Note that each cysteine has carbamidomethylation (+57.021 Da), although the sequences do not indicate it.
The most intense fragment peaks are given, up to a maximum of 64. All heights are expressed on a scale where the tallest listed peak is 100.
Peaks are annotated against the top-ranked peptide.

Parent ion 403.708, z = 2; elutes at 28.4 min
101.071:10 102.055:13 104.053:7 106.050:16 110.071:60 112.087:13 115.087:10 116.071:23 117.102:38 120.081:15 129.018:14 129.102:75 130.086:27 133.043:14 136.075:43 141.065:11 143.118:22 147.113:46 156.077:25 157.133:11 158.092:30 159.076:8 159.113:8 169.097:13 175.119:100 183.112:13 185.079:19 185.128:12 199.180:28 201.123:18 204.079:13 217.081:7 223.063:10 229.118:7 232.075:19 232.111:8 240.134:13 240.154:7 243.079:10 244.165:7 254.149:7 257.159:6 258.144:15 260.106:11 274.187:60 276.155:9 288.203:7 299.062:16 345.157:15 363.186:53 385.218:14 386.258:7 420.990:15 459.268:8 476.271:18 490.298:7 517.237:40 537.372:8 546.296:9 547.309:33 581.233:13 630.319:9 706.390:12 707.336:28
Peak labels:
147.113  y1 +K
276.155  y2 +E
363.186  y3 +S
476.271  y4 +I
547.309  y5 +A
707.336  y6 +C
260.106  b2 +VC
129.102  y1-H2O
130.086  y1-NH3
258.144  y2-H2O
232.111  a2
102.055  immonium E
133.043  immonium C(cam)
Top candidate: VCAISEK, 0.99
Mods: only the fixed ones | Calculated mass: 805.4004 Da | Share of listed intensity explained: 28% | Bonds covered: 6 of 6 | Residues the ladder does not order: none

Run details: The material is from Arabidopsis thaliana. The proteins underwent trypsin digestion. Fragmentation was carried out by HCD, with Q Exactive Plus as the instrument.